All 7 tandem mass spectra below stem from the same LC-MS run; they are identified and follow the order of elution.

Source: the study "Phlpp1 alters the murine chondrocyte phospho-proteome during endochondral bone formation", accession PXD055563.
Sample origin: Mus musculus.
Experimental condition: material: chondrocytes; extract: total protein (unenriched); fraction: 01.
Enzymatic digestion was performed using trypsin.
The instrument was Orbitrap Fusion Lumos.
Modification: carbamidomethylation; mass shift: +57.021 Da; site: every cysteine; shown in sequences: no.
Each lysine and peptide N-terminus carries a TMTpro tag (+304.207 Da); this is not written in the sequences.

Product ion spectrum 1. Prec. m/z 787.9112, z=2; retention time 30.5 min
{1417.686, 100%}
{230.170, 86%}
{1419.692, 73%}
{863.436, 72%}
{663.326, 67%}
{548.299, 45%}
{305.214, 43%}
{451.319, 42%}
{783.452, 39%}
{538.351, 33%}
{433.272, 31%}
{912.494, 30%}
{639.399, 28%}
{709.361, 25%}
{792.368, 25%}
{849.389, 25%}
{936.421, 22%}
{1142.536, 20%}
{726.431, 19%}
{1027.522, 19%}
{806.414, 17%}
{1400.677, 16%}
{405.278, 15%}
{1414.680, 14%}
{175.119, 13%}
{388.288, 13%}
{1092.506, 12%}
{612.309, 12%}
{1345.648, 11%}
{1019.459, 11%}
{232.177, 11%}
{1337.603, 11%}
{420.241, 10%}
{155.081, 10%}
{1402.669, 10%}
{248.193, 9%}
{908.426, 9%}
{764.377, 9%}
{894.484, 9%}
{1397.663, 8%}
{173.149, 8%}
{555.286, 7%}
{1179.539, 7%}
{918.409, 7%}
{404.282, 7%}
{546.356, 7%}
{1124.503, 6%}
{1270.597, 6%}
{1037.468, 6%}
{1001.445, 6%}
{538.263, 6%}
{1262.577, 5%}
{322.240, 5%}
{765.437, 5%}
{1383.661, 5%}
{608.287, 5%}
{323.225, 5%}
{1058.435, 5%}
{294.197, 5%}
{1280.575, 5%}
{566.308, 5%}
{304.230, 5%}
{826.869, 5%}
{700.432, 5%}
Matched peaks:
y1 +K	451.319
y2 +S	538.351
y3 +T	639.399
y4 +S	726.431
y5 +G	783.452
y6 +E	912.494
y7 +D	1027.522
b1 +Q	433.272
b2 +D	548.299
b3 +D	663.326
b4 +E	792.368
b5 +G	849.389
b6 +S	936.421
b7 +T	1037.468
b8 +S	1124.503
y5-H2O	765.437
y6-H2O	894.484
b6-H2O	918.409
b7-H2O	1019.459
a1	405.278
a4	764.377
a6	908.426
cleaved tag	305.214
Leading candidate: QDDEGSTSK, 99%
Mods: only the fixed ones | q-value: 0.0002 | From protein: X-ray repair cross-complementing protein 6 (Xrcc6, P23475) | Location: 543-551 | Neutral mass: 1573.808 Da

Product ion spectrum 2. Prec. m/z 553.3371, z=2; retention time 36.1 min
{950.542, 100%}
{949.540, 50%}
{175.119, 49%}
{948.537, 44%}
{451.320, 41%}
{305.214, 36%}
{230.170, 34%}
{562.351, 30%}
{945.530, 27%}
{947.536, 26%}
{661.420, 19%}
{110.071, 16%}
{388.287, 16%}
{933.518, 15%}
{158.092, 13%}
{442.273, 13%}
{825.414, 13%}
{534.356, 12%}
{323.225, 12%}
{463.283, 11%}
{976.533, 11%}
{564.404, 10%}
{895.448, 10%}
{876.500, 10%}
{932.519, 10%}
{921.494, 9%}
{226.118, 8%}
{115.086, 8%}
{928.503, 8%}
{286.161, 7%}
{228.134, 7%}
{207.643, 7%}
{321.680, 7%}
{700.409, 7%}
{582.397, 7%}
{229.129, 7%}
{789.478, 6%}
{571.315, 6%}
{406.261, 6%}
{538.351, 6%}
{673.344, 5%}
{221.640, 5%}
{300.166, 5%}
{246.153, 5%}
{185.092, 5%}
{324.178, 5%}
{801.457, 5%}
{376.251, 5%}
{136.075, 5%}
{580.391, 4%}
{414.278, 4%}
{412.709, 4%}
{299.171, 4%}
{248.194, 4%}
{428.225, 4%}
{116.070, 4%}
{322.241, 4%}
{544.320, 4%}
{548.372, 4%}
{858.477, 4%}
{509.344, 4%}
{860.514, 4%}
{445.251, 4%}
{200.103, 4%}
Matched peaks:
y1 +R	175.119
y2 +A	246.153
y4 +QA	445.251
y5 +V	544.320
y7 +GV	700.409
b1 +T	406.261
b2 +G	463.283
b3 +V	562.351
b4 +V	661.420
b5 +Q	789.478
b6 +A	860.514
y1-NH3	158.092
y2-NH3	229.129
y3-NH3	300.166
y4-NH3	428.225
a3	534.356
int(VQA)	299.171
cleaved tag	305.214
Leading candidate: TGVVQAAR, 99%
Mods: only the fixed ones | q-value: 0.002 | From protein: Alpha-catulin (Ctnnal1, O88327) | Location: 138-145 | Neutral mass: 1104.660 Da

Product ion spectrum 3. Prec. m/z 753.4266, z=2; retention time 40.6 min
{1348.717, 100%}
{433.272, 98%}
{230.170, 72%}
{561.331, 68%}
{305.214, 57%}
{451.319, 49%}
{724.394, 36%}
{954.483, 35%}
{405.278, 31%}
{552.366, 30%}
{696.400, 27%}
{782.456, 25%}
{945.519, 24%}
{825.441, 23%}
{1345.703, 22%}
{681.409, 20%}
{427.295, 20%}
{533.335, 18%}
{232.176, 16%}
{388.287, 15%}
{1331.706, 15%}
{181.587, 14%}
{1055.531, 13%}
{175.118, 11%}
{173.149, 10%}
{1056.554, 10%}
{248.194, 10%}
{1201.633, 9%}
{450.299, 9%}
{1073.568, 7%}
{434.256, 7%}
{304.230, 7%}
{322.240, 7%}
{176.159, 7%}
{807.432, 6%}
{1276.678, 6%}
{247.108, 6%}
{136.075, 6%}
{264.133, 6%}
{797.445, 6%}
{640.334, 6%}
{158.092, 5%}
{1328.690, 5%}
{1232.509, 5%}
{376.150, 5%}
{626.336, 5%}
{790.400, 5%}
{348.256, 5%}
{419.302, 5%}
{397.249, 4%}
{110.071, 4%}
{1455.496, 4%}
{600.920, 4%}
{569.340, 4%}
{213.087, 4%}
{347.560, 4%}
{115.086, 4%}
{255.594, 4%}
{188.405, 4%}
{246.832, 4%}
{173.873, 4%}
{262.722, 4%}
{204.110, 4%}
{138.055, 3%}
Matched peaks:
y1 +K	451.319
y2 +T	552.366
y3 +E	681.409
y4 +T	782.456
y5 +Y	945.519
y6 +Q	1073.568
b1 +Q	433.272
b2 +Q	561.331
b3 +Y	724.394
b4 +T	825.441
b5 +E	954.483
b6 +T	1055.531
y6-NH3	1056.554
b4-H2O	807.432
a1	405.278
a2	533.335
a3	696.400
a4	797.445
Imm-Y	136.075
cleaved tag	305.214
Leading candidate: QQYTETK, 99%
Mods: only the fixed ones | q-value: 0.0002 | From protein: Signal transducing adapter molecule 2 (Stam2, O88811) | Location: 183-189 | Neutral mass: 1504.839 Da

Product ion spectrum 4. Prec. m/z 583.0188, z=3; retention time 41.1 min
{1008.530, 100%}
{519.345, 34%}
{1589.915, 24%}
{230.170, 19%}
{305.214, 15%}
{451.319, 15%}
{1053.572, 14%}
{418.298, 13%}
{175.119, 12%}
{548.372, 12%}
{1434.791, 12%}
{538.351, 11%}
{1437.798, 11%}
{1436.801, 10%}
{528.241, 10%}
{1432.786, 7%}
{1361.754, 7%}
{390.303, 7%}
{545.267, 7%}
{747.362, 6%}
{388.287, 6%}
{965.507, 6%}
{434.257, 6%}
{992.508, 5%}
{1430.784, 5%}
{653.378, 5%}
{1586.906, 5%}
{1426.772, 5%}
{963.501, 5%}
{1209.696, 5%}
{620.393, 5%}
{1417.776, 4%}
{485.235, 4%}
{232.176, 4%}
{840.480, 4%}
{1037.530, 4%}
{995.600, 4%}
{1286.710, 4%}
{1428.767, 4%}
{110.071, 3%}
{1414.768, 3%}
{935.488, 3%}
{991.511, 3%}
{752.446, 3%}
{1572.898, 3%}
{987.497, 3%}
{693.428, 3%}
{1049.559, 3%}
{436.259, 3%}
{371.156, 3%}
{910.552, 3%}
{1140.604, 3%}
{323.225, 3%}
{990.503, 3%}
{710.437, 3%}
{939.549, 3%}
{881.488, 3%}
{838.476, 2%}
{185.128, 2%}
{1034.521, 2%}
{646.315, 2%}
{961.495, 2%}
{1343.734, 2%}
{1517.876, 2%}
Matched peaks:
y1 +K	451.319
y2 +S	538.351
y3 +D	653.378
y4 +V	752.446
y5 +E	881.488
b1 +E	434.257
b3 +KE	995.600
b5 +VD	1209.696
cleaved tag	305.214
Leading candidate: EKEVDSK, 90%
Mods: only the fixed ones | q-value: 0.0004 | From protein: Phosphofurin acidic cluster sorting protein 1 (Pacs1, Q8K212) | Location: 895-901 | Neutral mass: 1746.035 Da

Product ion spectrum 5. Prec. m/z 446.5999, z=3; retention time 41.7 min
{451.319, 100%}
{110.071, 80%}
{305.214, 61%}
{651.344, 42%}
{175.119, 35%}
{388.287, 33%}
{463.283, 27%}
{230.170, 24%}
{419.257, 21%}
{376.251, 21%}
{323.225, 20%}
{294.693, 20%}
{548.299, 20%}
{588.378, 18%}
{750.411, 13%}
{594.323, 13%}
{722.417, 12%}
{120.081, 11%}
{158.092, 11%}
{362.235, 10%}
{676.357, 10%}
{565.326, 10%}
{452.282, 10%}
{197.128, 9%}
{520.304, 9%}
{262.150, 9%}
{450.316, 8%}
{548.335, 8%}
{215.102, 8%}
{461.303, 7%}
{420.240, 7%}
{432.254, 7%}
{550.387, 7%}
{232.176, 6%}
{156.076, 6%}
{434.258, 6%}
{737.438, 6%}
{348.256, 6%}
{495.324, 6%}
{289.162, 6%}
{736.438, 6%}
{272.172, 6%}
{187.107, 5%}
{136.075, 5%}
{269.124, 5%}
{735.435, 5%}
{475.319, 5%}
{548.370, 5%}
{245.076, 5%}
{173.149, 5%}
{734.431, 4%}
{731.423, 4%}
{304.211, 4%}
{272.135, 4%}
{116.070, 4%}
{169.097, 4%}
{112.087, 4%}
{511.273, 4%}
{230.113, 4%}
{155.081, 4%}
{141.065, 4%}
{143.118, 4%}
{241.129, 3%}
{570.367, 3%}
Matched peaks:
y1 +K	451.319
y2 +H	588.378
y2 2+	294.693
b1 +A	376.251
b2 +S	463.283
b3 +M	594.323
b4 +G	651.344
b5 +V	750.411
y2-H2O	570.367
a1	348.256
a5	722.417
Imm-H	110.071
cleaved tag	305.214
Leading candidate: ASMGVHK, 99%
Mods: only the fixed ones | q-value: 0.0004 | From protein: Protein FAM91A1 (Fam91a1, Q3UVG3) | Location: 632-638 | Neutral mass: 1336.778 Da

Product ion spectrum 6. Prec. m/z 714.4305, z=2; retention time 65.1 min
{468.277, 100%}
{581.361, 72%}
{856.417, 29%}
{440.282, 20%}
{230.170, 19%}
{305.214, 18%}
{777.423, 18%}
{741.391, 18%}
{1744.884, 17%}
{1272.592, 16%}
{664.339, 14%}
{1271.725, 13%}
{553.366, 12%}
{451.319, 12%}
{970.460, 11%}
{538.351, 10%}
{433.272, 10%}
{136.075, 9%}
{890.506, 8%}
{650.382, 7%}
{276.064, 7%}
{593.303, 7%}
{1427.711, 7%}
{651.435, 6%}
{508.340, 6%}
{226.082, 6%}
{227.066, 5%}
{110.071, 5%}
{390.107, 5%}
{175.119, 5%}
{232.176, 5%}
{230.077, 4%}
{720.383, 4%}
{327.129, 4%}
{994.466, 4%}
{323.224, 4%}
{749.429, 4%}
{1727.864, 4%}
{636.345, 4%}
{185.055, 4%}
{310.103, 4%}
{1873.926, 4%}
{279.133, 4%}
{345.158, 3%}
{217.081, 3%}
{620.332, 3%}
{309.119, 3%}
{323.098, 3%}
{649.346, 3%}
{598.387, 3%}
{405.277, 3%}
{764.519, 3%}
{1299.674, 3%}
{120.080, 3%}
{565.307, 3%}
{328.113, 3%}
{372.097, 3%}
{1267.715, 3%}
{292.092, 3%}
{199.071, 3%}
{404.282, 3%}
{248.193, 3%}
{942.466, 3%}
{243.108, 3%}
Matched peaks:
y1 +K	451.319
y2 +S	538.351
y3 +I	651.435
y4 +L	764.519
b1 +Q	433.272
b2 +C	593.303
b3 +A	664.339
b4 +L	777.423
b5 +I	890.506
a1	405.277
a2	565.307
a3	636.345
a4	749.429
cleaved tag	305.214
Leading candidate: QCALISK, 99%
Mods: only the fixed ones | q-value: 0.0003 | From protein: Ribonucleoside-diphosphate reductase large subunit (Rrm1, P07742) | Location: 237-243 | Neutral mass: 1426.846 Da

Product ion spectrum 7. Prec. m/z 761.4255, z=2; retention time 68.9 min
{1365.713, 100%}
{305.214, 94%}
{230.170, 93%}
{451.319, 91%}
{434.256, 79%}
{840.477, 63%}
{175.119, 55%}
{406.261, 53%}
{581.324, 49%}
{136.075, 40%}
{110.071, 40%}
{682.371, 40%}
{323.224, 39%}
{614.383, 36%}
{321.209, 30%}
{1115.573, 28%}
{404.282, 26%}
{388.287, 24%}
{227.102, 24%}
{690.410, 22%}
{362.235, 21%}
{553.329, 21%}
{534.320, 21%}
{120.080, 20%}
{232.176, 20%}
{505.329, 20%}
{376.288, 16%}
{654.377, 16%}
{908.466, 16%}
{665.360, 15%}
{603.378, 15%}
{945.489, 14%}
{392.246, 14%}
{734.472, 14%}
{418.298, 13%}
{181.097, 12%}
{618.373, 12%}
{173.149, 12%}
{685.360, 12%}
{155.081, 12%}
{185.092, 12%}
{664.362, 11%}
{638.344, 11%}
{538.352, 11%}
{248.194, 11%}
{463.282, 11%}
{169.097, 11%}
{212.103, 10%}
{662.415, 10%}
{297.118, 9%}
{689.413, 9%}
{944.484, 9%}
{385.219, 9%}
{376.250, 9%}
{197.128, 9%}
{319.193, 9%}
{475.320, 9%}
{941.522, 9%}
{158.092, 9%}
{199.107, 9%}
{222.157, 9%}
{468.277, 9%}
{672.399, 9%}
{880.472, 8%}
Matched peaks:
y1 +K	451.319
y2 +Y	614.383
y4 +PE	840.477
y5 +T	941.522
b1 +E	434.256
b2 +F	581.324
b3 +T	682.371
b5 +PE	908.466
b3-H2O	664.362
a1	406.261
a2	553.329
a3	654.377
a5	880.472
Imm-F	120.080
Imm-Y	136.075
cleaved tag	305.214
Leading candidate: EFTPEYK, 98%
Mods: only the fixed ones | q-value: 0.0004 | From protein: Inositol hexakisphosphate kinase 1 (Ip6k1, Q6PD10) | Location: 68-74 | Neutral mass: 1520.836 Da